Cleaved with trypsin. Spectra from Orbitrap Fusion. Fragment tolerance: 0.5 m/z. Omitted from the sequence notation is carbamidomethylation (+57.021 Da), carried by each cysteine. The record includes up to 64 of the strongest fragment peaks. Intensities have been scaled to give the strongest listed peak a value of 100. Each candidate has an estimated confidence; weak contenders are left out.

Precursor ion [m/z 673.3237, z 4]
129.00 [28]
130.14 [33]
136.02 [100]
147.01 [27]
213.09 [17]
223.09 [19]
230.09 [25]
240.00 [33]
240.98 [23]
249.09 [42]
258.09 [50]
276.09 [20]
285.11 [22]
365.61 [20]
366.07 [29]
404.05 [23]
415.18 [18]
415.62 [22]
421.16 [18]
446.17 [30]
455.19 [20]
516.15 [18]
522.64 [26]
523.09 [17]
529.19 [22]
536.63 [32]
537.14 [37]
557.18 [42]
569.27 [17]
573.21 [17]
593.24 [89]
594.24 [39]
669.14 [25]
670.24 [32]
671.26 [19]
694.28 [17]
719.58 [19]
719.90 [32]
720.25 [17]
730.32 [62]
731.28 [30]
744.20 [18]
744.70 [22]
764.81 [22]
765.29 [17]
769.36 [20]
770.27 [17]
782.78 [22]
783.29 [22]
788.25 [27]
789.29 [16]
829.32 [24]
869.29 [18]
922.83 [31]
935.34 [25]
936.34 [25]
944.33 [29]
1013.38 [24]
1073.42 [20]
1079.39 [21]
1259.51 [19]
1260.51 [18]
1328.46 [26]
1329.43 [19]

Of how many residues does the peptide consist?
23 residues long.

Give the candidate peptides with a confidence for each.
QEYITGNFHIVEDAEDVHFAVEK
P(correct): 0.99

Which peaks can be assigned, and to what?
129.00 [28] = y(1)-H2O
130.14 [33] = ?
136.02 [100] = immonium Y
147.01 [27] = y(1)
213.09 [17] = ?
223.09 [19] = ?
230.09 [25] = a(2)
240.00 [33] = b(2)-H2O
240.98 [23] = ?
249.09 [42] = ?
258.09 [50] = b(2)
276.09 [20] = y(2)
285.11 [22] = ?
365.61 [20] = y(6) 2+
366.07 [29] = ?
404.05 [23] = b(3)-NH3
415.18 [18] = y(7) 2+
415.62 [22] = ?
421.16 [18] = b(3)
446.17 [30] = y(4)
455.19 [20] = ?
516.15 [18] = b(4)-H2O
522.64 [26] = ?
523.09 [17] = ?
529.19 [22] = ?
536.63 [32] = ?
537.14 [37] = y(9) 2+
557.18 [42] = ?
569.27 [17] = ?
573.21 [17] = ?
593.24 [89] = y(5)
594.24 [39] = y(5) isotope
669.14 [25] = precursor-H2O 4+
670.24 [32] = ?
671.26 [19] = ?
694.28 [17] = ?
719.58 [19] = ?
719.90 [32] = y(19) 3+
720.25 [17] = ?
730.32 [62] = y(6)
731.28 [30] = y(6) isotope
744.20 [18] = ?
744.70 [22] = y(13) 2+
764.81 [22] = b(13)-H2O 2+
765.29 [17] = ?
769.36 [20] = ?
770.27 [17] = ?
782.78 [22] = ?
783.29 [22] = ?
788.25 [27] = b(7)-H2O
789.29 [16] = ?
829.32 [24] = y(7)
869.29 [18] = y(15) 2+
922.83 [31] = b(16)-H2O 2+ or b(16)-NH3 2+
935.34 [25] = b(8)-H2O
936.34 [25] = ?
944.33 [29] = y(8)
1013.38 [24] = ?
1073.42 [20] = y(9)
1079.39 [21] = y(19) 2+
1259.51 [19] = y(11)
1260.51 [18] = y(11) isotope
1328.46 [26] = ?
1329.43 [19] = ?

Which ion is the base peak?
m/z 136.02, ion immonium Y, the immonium ion of tyrosine.

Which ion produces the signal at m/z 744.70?
Ion: y(13) 2+. m/z: 744.70. Corresponds to the last 13 residues (VEDAEDVHFAVEK), charge 2+.

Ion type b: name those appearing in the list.
b2 and b3.

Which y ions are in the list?
y1, y2, y4, y5, y6, y7, y8, y9, y11, y13, y15 and y19.